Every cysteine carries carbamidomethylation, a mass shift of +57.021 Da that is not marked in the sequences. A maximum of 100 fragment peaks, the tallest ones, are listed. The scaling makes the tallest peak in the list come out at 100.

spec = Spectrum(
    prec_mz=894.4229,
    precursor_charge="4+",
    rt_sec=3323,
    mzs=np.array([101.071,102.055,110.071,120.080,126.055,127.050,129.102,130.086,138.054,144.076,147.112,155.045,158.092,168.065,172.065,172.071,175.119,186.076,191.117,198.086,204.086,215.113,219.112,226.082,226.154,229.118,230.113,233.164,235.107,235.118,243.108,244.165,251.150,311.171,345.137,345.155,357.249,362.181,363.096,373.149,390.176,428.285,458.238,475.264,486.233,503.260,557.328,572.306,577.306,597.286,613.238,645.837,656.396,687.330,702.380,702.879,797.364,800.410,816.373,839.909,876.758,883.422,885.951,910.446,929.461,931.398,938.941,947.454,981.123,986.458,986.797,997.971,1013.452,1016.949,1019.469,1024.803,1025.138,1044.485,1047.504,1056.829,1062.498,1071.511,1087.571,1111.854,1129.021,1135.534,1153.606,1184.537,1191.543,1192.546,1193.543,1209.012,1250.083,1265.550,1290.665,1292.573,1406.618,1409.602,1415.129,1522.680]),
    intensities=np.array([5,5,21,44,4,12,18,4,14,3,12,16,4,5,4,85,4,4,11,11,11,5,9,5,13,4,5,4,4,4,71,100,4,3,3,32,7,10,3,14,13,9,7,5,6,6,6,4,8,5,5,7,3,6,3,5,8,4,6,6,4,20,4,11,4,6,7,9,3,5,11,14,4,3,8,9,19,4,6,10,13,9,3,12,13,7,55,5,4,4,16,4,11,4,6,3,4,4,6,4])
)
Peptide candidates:
1) GNAFLDTDNKIEDFTQSCDLHPGDDLVEALPK, probability 99%
Chemical formula: C154H236N40O56S; Explained intensity: 73%; Cleavages seen: 22 of 31; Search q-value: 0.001; Observed mass: 3573.662 Da
Fragment annotation: {"y1": 147.112, "y2": 244.165, "y3": 357.249, "y4": 428.285, "y5": 557.328, "y6": 656.396, "y11": 1153.606, "y11^2": 577.306, "y12": 1290.665, "y12^2": 645.837, "y13^2": 702.380, "y15^2": 839.909, "y16^2": 883.422, "y17^2": 947.454, "y18^2": 997.971, "y19^2": 1071.511, "y20^2": 1129.021, "y21^2": 1193.543, "y22^2": 1250.083, "y26^3": 986.458, "y27^3": 1024.803, "y28^3": 1062.498, "b2": 172.071, "b3": 243.108, "b4": 390.176, "b5": 503.260, "y1-18": 129.102, "y1-17": 130.086, "y2-18": 226.154, "y17-17^2": 938.941, "y21-18^2": 1184.537, "b2-17": 155.045, "b3-17": 226.082, "b4-17": 373.149, "b5-17": 486.233, "a2": 144.076, "a3": 215.113, "a4": 362.181, "a5": 475.264, "internal AF-28": 191.117, "internal AF": 219.112, "internal LD": 229.118, "internal TQ": 230.113, "internal HP": 235.118, "internal LH": 251.150, "internal SCD": 363.096, "internal PGDDLV": 597.286, "immonium Q": 101.071, "immonium E": 102.055, "immonium H": 110.071, "immonium F": 120.080, "y13^2 isotope": 702.879, "y26^3 isotope": 986.797, "y27^3 isotope": 1025.138}

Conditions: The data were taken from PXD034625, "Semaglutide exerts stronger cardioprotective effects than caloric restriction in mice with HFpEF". The biological source of the sample is Mus musculus. Digestion protease: trypsin. Fragmentation | HCD.